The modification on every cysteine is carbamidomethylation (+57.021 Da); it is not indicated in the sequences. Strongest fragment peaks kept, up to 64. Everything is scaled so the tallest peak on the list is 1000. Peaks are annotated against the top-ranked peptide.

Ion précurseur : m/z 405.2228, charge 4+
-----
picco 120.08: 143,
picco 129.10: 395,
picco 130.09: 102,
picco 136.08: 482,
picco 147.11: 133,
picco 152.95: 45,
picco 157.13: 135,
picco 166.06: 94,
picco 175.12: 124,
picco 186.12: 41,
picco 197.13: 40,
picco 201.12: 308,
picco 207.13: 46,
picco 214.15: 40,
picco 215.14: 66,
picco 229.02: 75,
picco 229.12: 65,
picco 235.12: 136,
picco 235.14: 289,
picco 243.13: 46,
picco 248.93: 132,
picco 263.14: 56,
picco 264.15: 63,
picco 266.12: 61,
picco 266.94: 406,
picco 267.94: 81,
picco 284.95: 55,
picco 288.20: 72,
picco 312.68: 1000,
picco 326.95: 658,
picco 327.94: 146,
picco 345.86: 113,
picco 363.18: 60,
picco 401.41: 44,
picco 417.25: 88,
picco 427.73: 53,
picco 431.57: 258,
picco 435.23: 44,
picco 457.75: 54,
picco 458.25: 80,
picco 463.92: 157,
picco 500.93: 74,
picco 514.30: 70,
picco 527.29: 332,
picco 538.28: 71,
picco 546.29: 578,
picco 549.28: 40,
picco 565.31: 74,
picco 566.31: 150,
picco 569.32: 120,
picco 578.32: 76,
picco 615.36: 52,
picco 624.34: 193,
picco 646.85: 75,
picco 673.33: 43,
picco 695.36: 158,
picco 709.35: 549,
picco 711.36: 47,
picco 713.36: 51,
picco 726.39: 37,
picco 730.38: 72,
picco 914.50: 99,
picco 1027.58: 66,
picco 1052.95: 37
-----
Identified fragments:
147.11,y1+
615.36,y5+
730.38,y6+
914.50,y8+
457.75,y8++
1027.58,y9+
514.30,y9++
578.32,y10++
646.85,y11++
431.57,y11+++
463.92,y12+++
229.12,b2+
129.10,y1-H2O+
130.09,y1-NH3+
713.36,y6-NH3+
569.32,y10-H2O++
201.12,a2+
Putative IDs: {"VEPHQLAIDRPSQK": "99%"}
Molecular formula: C70H116N22O22 | Calculated monoisotopic mass: 1616.8635 Da | Precursor mass error: -0.8 ppm | Matched intensity: 23% | Bonds covered: 8 of 13 | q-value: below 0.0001 | Protein's organism: Homo sapiens | Precursor neutral mass: 1616.862 Da

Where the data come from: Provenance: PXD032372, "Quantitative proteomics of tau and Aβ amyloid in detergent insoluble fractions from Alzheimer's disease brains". Organism of origin: Homo sapiens. Recorded for this sample: material: frontal cortex; clinical group: Alzheimer's disease. enzyme=trypsin. Mass spectrometer Orbitrap Eclipse, fragmentation HCD.